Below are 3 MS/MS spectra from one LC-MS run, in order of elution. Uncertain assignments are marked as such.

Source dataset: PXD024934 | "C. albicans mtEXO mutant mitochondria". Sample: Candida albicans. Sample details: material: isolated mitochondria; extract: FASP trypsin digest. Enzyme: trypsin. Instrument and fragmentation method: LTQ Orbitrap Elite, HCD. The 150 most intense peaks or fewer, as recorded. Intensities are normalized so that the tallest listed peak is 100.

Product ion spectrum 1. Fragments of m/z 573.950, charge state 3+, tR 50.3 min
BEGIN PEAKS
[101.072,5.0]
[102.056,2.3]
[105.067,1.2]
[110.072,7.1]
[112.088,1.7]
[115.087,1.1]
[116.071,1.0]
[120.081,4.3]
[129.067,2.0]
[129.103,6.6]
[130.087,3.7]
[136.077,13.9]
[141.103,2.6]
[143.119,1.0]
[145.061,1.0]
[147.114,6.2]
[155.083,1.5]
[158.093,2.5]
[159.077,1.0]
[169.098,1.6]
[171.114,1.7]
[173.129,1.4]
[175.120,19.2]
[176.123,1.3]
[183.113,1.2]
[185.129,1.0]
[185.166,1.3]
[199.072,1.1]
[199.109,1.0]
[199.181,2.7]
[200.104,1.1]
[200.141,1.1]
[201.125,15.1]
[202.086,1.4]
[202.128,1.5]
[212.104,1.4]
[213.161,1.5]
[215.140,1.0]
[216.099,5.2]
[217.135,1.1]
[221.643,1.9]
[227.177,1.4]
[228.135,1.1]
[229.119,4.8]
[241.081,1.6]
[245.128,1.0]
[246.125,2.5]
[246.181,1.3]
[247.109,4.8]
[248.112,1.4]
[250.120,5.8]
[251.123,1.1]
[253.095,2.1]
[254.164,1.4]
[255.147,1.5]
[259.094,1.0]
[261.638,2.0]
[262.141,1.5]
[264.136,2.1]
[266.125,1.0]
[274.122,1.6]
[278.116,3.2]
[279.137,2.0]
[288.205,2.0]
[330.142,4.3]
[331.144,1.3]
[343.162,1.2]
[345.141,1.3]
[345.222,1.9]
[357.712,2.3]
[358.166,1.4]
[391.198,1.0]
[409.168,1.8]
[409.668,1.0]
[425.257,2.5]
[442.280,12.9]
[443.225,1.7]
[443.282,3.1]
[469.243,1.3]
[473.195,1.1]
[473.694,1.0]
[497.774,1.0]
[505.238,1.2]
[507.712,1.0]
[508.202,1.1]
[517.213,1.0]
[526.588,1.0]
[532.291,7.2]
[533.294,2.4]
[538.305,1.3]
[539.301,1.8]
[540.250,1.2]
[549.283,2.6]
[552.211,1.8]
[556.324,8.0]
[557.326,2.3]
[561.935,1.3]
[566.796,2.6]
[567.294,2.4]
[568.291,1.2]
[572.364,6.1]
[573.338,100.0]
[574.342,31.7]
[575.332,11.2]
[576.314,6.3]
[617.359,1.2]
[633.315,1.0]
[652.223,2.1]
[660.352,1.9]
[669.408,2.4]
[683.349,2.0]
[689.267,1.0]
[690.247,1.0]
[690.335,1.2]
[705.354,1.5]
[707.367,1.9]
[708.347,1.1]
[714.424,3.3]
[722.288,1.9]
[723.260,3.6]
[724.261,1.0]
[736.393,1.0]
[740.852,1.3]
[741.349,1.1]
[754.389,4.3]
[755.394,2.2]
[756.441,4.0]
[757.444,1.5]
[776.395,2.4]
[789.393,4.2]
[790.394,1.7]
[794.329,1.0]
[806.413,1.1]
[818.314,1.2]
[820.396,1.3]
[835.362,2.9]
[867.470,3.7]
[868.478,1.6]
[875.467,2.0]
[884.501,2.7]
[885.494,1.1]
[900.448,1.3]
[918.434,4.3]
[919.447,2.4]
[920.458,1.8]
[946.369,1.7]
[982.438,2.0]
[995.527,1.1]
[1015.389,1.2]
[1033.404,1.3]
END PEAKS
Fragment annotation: y1 (175.120); y2 (288.205); y4 (442.280); y4(2+) (221.643); y5 (556.324); y6 (669.408); y7 (756.441); y8 (884.501); y1-NH3 (158.093); y4-NH3 (425.257); y5-NH3 (539.301); y8-NH3 (867.470); y9-NH3 (995.527); y9-H2O(2+) (497.774); y10-NH3(2+) (566.796); y12-H2O(2+) (705.354); b2-H2O (274.122); b4-H2O (552.211); b5-H2O (689.267); b5-H2O(2+) (345.141); b6-NH3 (818.314); b6-H2O(2+) (409.168); b7-NH3 (946.369); b7-H2O(2+) (473.195); b8-NH3 (1033.404); b8-NH3(2+) (517.213); a1 (101.072); a2 (264.136); internal QSLN (443.225); immonium H (110.072); immonium R-NH3 (112.088); immonium Y (136.077); y1 iso1 (176.123); b6-H2O(2+) iso1 (409.668); y4 iso1 (443.282); b7-H2O(2+) iso1 (473.694); y5 iso1 (557.326); y10-NH3(2+) iso1 (567.294); y7 iso1 (757.444); y8-NH3 iso1 (868.478)
First choice: QYYDHQQSLNPGIR selected as M+1 (99%)
Modified residues: none
Order not shown by the fragments: Q1-Q6, P11-G12

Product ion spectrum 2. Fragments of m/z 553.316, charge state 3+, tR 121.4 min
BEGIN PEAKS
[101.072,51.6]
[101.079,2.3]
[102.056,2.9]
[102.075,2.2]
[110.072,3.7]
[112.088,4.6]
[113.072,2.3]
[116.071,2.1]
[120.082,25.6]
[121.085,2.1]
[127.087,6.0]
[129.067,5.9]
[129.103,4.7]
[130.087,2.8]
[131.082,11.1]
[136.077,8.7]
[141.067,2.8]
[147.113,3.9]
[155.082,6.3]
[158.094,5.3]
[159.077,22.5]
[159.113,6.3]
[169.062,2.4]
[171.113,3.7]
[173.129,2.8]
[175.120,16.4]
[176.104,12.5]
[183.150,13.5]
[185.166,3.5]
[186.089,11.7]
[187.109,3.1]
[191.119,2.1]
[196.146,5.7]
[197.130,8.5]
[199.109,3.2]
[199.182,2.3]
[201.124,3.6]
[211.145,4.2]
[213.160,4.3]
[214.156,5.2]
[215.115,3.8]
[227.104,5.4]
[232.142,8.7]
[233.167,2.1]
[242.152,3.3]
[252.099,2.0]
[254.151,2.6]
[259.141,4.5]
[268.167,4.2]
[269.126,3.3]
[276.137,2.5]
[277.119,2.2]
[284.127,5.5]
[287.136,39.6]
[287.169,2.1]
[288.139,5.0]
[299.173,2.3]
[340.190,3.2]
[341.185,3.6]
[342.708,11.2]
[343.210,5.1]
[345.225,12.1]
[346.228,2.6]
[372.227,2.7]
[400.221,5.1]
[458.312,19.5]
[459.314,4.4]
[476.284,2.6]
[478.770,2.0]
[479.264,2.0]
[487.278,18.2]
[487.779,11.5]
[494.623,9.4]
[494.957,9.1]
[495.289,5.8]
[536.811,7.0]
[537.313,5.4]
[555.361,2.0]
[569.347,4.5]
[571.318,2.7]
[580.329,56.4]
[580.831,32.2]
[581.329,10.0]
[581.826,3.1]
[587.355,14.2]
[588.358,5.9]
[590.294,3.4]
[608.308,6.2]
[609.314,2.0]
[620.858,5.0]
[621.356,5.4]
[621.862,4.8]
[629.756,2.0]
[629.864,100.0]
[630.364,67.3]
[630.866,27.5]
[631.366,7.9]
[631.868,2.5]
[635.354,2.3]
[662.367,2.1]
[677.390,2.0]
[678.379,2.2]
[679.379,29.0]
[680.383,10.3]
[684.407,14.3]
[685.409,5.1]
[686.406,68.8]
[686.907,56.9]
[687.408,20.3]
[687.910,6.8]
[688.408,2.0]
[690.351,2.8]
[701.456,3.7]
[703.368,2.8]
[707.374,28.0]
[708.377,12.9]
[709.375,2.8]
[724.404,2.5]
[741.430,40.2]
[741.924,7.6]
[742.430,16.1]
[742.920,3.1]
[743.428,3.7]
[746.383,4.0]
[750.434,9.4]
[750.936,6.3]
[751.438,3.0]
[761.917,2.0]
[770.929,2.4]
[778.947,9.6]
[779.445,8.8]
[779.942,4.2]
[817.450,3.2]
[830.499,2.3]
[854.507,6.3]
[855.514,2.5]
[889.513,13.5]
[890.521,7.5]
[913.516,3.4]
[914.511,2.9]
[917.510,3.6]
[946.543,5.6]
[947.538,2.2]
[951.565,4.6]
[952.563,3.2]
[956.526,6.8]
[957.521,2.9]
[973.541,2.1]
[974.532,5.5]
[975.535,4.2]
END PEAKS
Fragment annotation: none
First choice: unassigned

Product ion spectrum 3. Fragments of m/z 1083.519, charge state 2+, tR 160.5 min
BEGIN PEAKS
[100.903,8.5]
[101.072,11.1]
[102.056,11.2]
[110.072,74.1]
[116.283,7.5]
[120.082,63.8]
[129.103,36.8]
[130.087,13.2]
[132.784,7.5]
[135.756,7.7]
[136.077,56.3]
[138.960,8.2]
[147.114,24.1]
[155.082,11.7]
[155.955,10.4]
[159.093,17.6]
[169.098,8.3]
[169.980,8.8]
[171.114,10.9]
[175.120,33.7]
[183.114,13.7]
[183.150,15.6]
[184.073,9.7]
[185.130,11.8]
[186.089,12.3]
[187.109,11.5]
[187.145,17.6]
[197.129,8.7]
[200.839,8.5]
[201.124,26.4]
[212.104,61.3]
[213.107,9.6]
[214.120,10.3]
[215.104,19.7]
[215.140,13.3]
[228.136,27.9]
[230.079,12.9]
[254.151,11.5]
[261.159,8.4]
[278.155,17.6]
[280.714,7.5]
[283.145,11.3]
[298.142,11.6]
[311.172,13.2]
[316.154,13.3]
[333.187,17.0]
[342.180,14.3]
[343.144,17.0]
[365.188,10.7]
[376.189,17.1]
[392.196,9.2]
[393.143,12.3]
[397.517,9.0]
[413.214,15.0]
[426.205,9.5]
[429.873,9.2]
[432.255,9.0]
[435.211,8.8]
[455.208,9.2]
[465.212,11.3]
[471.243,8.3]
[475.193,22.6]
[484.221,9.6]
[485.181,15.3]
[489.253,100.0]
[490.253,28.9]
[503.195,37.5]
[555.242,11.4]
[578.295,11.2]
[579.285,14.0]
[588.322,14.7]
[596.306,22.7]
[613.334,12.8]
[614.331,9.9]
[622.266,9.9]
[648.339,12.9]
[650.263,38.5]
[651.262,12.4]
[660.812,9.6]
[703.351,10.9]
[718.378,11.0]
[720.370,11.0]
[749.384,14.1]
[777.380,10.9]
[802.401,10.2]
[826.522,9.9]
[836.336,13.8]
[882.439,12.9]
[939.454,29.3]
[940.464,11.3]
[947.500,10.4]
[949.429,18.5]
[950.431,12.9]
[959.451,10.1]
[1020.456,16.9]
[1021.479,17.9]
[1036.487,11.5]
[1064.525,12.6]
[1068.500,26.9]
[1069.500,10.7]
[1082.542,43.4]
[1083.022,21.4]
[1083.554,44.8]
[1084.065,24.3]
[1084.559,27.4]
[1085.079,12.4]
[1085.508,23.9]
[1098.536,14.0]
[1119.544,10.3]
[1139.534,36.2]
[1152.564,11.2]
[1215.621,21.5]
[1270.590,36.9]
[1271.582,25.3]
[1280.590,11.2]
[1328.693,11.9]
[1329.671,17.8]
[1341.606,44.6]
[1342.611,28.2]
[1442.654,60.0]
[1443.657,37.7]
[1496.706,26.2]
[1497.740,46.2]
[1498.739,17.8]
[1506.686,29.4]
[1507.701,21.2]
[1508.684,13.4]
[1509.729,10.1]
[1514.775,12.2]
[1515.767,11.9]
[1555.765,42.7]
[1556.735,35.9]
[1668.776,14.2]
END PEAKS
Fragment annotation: y1 (147.114); y2 (278.155); y3 (392.196); y4 (489.253); y5 (588.322); y6 (703.351); y11 (1215.621); y12 (1328.693); y13 (1514.775); b4 (503.195); b5 (650.263); b6 (836.336); b7 (949.429); b8 (1020.456); b9 (1119.544); y1-H2O (129.103); y1-NH3 (130.087); y4-H2O (471.243); y13-NH3 (1497.740); y13-NH3(2+) (749.384); b4-H2O (485.181); a5 (622.266); internal VPN (311.172); internal PNM (343.144); immonium H (110.072); immonium F (120.082); immonium Y (136.077); immonium W (159.093); y4 iso1 (490.253); b5 iso1 (651.262); b7 iso1 (950.431); y13-NH3 iso1 (1498.739); y13 iso1 (1515.767)
First choice: DYSHFWLAVLDNDVPNMK selected as M+2 (99%)
Modified residues: none
Order not shown by the fragments: D1-H4, L10-N12